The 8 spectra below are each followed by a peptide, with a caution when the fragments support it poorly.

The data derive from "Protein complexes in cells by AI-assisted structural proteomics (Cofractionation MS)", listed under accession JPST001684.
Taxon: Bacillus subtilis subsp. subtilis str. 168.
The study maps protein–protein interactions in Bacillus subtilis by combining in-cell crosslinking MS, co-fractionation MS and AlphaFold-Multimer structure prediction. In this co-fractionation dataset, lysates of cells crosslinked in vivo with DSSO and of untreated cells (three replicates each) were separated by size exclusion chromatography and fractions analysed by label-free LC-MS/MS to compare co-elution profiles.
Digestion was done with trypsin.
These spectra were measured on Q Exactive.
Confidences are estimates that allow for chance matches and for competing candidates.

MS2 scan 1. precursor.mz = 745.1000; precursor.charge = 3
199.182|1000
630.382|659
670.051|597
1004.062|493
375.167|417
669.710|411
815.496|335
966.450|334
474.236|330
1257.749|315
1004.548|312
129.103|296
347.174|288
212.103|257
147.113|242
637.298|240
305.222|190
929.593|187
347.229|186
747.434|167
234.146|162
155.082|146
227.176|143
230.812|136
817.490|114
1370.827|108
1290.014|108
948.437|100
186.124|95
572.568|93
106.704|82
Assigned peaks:
m/z 147.113: y(1)
m/z 234.146: y(2)
m/z 347.229: y(3)
m/z 630.382: y(6)
m/z 815.496: y(8)
m/z 1257.749: y(12)
m/z 1370.827: y(13)
m/z 1004.062: y(19)++
m/z 669.710: y(19)+++
m/z 227.176: b(2)
m/z 129.103: y(1)-H2O
m/z 199.182: a(2)
m/z 155.082: int(PG)
m/z 186.124: int(GK)
m/z 212.103: int(PGG)
m/z 375.167: int(PGGY)
m/z 474.236: int(PGGYV)
m/z 637.298: int(PGGYVY)
m/z 670.051: y(19)+++ iso1
First choice: ILPGGYVYLTDILGKPSVLSK
Certainty: fairly high, 90%
Competing matches: nothing close
Protein match: Purine biosynthesis transcriptional repressor PurR (purR, P37551); Order taken from the database: P3-Y8, T10-L13, G14-K15, P16-V18

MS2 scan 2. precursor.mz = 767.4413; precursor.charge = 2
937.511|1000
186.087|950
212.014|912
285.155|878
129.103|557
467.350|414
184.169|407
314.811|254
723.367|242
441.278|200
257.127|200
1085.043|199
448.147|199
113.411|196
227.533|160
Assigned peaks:
m/z 937.511: y(9)
m/z 186.087: b(2)
m/z 285.155: b(3)
m/z 129.103: y(1)-H2O
First choice: GQVLAKPGTITPHSK
Certainty: low, 60%
Competing matches: nothing close

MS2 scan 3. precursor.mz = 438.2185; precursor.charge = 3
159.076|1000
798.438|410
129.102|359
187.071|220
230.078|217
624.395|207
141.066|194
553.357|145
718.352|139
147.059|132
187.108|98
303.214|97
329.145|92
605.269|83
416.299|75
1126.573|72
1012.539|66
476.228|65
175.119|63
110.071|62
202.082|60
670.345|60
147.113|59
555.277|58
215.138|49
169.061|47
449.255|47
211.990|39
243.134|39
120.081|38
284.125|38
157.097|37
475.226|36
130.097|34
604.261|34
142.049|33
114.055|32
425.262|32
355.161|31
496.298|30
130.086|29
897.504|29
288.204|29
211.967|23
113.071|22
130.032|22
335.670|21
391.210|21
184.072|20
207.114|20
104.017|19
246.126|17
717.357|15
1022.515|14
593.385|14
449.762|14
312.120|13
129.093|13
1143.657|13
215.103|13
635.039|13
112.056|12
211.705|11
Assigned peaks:
m/z 147.113: y(1)
m/z 303.214: y(2)
m/z 416.299: y(3)
m/z 553.357: y(4)
m/z 624.395: y(5)
m/z 798.438: y(6)
m/z 897.504: y(7)
m/z 449.255: y(7)++
m/z 1012.539: y(8)
m/z 1126.573: y(9)
m/z 187.071: b(2)
m/z 129.102: y(1)-H2O
m/z 130.086: y(1)-NH3
m/z 391.210: y(6)-NH3++
m/z 555.277: y(9)-NH3++
m/z 169.061: b(2)-H2O
m/z 159.076: a(2)
m/z 187.108: int(DV-CO)
m/z 202.082: int(ND-CO)
m/z 215.103: int(DV)
m/z 230.078: int(ND)
m/z 329.145: int(NDV)
m/z 110.071: imm(H)
First choice: DANDVC[+71.0371]AHIRK
Certainty: fairly high, 90%
Competing matches: nothing close
Protein match: Triosephosphate isomerase (tpiA, P27876)

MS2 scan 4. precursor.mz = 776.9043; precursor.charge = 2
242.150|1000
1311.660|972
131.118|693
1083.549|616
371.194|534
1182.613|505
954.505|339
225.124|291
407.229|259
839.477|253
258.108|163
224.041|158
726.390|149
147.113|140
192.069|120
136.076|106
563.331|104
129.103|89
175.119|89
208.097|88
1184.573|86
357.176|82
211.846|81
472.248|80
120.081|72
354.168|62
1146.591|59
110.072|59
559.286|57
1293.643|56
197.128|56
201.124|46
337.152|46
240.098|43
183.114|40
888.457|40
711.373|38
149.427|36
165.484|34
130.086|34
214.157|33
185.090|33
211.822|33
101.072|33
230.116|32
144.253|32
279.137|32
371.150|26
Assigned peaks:
m/z 147.113: y(1)
m/z 407.229: y(3)
m/z 563.331: y(4)
m/z 726.390: y(5)
m/z 839.477: y(6)
m/z 954.505: y(7)
m/z 1083.549: y(8)
m/z 1182.613: y(9)
m/z 1311.660: y(10)
m/z 242.150: b(2)
m/z 371.194: b(3)
m/z 1146.591: b(9)
m/z 129.103: y(1)-H2O
m/z 130.086: y(1)-NH3
m/z 1293.643: y(10)-H2O
m/z 225.124: b(2)-NH3
m/z 354.168: b(3)-NH3
m/z 214.157: a(2)
m/z 230.116: int(QE-CO)
m/z 240.098: int(QE-H2O)
m/z 258.108: int(QE)
m/z 357.176: int(QEV)
m/z 101.072: imm(Q)
m/z 136.076: imm(Y)
First choice: LQEVEDLYRPYK
Certainty: high, 99%
Competing matches: nothing close
Protein match: Uncharacterized protein YdcI (ydcI, O31489); Order taken from the database: L1-Q2, P10-Y11

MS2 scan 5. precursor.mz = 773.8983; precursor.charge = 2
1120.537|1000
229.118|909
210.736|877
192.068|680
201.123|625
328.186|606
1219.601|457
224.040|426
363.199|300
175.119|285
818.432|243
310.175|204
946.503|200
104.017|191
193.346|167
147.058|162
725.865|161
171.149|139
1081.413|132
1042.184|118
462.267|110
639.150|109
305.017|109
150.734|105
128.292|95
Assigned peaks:
m/z 175.119: y(1)
m/z 363.199: y(3)
m/z 462.267: y(4)
m/z 818.432: y(7)
m/z 946.503: y(8)
m/z 1120.537: y(9)
m/z 1219.601: y(10)
m/z 229.118: b(2)
m/z 328.186: b(3)
m/z 310.175: b(3)-H2O
m/z 201.123: a(2)
First choice: EVVVC[+71.0371]QDQLVTSR
Certainty: fairly high, 90%
Competing matches: nothing close
Protein match: General stress protein 18 (yfkM, P80876)

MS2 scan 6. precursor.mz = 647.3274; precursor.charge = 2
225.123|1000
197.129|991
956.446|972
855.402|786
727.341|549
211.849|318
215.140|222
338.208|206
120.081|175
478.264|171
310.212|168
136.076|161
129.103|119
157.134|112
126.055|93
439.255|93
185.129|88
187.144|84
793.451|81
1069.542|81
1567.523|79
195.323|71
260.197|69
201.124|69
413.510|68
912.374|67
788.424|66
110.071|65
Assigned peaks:
m/z 956.446: y(7)
m/z 1069.542: y(8)
m/z 225.123: b(2)
m/z 338.208: b(3)
m/z 129.103: y(1)-H2O
m/z 197.129: a(2)
m/z 310.212: a(3)
m/z 136.076: imm(Y)
First choice: [-17.0265]-QLIKYEQNM[+15.9949]K
Certainty: low, 60%
Competing matches: nothing close

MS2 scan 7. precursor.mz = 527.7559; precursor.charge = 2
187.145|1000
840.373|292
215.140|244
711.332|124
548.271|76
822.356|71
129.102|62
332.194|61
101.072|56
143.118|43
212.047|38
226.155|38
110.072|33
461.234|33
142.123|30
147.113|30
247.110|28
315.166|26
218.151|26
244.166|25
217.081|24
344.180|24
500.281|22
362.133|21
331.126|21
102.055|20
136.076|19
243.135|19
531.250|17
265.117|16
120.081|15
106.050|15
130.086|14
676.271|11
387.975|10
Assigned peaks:
m/z 147.113: y(1)
m/z 218.151: y(2)
m/z 332.194: y(3)
m/z 461.234: y(4)
m/z 548.271: y(5)
m/z 711.332: y(6)
m/z 840.373: y(7)
m/z 215.140: b(2)
m/z 344.180: b(3)
m/z 129.102: y(1)-H2O
m/z 130.086: y(1)-NH3
m/z 315.166: y(3)-NH3
m/z 531.250: y(5)-NH3
m/z 822.356: y(7)-H2O
m/z 187.145: a(2)
m/z 217.081: int(SE)
m/z 243.135: int(LE)
m/z 331.126: int(SEN)
m/z 102.055: imm(E)
m/z 136.076: imm(Y)
First choice: TLEYSENAK
Certainty: high, 99%
Competing matches: nothing close
Protein match: Rqc2 homolog RqcH (rqcH, O34693); Order taken from the database: T1-L2

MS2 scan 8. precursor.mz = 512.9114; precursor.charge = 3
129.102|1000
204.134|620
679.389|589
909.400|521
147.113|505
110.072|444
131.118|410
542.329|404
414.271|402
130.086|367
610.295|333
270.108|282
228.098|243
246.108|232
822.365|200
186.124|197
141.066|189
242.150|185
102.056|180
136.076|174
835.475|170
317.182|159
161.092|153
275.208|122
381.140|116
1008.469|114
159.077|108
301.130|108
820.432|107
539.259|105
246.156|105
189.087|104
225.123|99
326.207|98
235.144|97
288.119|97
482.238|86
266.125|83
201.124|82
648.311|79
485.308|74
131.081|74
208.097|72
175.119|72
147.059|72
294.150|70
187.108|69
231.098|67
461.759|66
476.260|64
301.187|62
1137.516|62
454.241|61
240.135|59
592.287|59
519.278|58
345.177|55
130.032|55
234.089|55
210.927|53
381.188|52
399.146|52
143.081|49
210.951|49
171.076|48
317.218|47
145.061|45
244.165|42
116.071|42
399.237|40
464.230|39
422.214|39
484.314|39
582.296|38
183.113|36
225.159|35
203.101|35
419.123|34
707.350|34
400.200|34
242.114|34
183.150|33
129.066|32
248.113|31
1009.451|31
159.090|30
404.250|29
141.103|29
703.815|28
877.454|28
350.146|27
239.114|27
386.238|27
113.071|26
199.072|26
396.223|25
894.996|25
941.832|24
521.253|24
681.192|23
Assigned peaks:
m/z 147.113: y(1)
m/z 275.208: y(2)
m/z 404.250: y(3)
m/z 519.278: y(4)
m/z 822.365: y(6)
m/z 909.400: y(7)
m/z 1008.469: y(8)
m/z 1137.516: y(9)
m/z 242.150: b(2)
m/z 129.102: y(1)-H2O
m/z 130.086: y(1)-NH3
m/z 386.238: y(3)-H2O
m/z 703.815: y(12)-NH3++
m/z 225.123: b(2)-NH3
m/z 102.056: imm(E)
First choice: LQGTEVSC[+71.0371]EDEKK
Certainty: fairly high, 90%
Competing matches: nothing close
Protein match: Uronate isomerase (uxaC, O34808)